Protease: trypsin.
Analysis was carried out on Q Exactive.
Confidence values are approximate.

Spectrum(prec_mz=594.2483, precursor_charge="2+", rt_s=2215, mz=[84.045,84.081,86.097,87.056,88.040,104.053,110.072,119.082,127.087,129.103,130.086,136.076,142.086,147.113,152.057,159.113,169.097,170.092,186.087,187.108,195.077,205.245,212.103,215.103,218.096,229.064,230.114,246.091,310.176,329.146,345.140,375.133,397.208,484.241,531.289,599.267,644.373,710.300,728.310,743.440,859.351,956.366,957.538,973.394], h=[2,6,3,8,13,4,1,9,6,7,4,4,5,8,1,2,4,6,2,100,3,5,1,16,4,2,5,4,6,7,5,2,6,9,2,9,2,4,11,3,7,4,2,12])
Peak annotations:
ion	m/z
y1	147.113
y2	310.176
y3	397.208
y4	484.241
y5	599.267
y6	728.310
y7	859.351
y8	973.394
b2	215.103
b3	329.146
y1-H2O	129.103
y1-NH3	130.086
y6-H2O	710.300
y8-NH3	956.366
a1	88.040
a2	187.108
NM-CO internal	218.096
NM internal	246.091
NME internal	375.133
imm(E-H2O)	84.045
imm(K-NH3)	84.081
imm(N)	87.056
imm(M)	104.053
imm(Y)	136.076
Rank 1: DVNMEDSSYK
How sure: near certain
Other contenders: none
Formula: C48H74N12O21S
Theoretical neutral mass: 1186.4812 Da
Error: +0.7 ppm
Backbone bonds with an ion: 8 of 9